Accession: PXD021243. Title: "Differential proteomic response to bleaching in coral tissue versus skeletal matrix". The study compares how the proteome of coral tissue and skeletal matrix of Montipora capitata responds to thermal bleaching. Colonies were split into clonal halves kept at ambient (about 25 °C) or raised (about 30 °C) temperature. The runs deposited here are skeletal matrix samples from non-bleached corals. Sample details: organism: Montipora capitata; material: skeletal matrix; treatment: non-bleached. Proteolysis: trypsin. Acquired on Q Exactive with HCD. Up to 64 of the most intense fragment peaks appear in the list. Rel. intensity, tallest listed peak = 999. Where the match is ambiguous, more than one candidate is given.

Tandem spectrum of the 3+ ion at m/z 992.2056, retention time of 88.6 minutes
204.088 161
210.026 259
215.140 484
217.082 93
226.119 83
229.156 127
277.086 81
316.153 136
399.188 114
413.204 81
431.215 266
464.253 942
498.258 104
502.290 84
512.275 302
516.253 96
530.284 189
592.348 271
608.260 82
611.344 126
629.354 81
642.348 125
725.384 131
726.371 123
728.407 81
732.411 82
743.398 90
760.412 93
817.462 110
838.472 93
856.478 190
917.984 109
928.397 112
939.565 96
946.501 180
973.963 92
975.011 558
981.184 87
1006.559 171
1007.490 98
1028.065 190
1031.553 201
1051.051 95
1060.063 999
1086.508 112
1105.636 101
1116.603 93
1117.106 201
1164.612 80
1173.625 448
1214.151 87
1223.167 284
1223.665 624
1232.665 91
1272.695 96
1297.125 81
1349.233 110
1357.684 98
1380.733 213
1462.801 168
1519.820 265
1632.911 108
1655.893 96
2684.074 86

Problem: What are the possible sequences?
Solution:
1. TITDVVNIGIGGSDLGPLM(ox)VTEALKPYGK, confident, 98%

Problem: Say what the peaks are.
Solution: y4 at 464.253 | y5 at 592.348 | y9 at 1006.559 | y10 at 1105.636 | y13 at 1462.801 | y14 at 1519.820 | y14^2 at 760.412 | y15 at 1632.911 | y17^2 at 917.984 | y18^2 at 946.501 | y19^2 at 975.011 | y20^2 at 1031.553 | y21^2 at 1060.063 | y22^2 at 1116.603 | y23^2 at 1173.625 | y24^2 at 1223.167 | y25^2 at 1272.695 | y27^2 at 1380.733 | b2 at 215.140 | b4 at 431.215 | b5 at 530.284 | b6 at 629.354 | b7 at 743.398 | b8 at 856.478 | y21-CH4SO^2 at 1028.065 | y21-H2O^2 at 1051.051 | y23-H2O^2 at 1164.612 | y24-H2O^2 at 1214.151 | b4-H2O at 413.204 | b5-H2O at 512.275 | b6-H2O at 611.344 | b7-H2O at 725.384 | b7-NH3 at 726.371 | b8-H2O at 838.472 | a5 at 502.290 | internal TD at 217.082 | internal TDV at 316.153 | y22^2+i at 1117.106 | y24^2+i at 1223.665

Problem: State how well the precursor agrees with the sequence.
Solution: m/z (calc) = 992.1984; error = +7.3 ppm.

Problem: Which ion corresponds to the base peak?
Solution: m/z 1060.063: y21^2, the last 21 residues (GIGGSDLGPLMVTEALKPYGK), charge 2+.